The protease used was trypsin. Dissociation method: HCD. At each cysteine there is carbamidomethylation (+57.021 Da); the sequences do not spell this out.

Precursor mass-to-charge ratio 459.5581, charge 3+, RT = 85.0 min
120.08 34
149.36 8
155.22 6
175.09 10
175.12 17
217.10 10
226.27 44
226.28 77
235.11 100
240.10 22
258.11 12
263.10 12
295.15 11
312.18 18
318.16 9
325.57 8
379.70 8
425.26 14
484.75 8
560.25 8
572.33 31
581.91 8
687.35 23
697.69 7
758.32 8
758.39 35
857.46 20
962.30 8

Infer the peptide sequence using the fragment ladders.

Neutral precursor mass: 1375.652 Da, from m/z 459.5581 at charge 3+.

For the y series, read from the C-terminus and start from water plus a proton (19.018):
y1 175.12: +156.10 = R
y2 312.18: +137.06 = H
y3 425.26: +113.08 = L/I
y4 572.33: +147.07 = F
y5 687.35: +115.02 = D
y6 758.39: +71.04 = A
y7 857.46: +99.07 = V
Gap from the last y ion to MH+: 519.20 = a gap that this step does not resolve

The steps fix <gap 519.20>VADFLHR, where a mass stands for residues that they leave open. I and L are not distinguished.

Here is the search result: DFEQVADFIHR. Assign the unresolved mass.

DFEQ accounts for the 519.20 gap (calc. 519.197).
Whole peptide: calculated 1375.652 Da, measured 1375.652.

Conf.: 0.99
Annotation: 120.08 imm F; 175.12 y1; 235.11 a2; 240.10 internal EQ-H2O; 258.11 internal EQ; 263.10 b2; 295.15 y2-NH3; 312.18 y2; 379.70 y6++; 425.26 y3; 484.75 y8-NH3++; 572.33 y4; 687.35 y5; 758.39 y6; 857.46 y7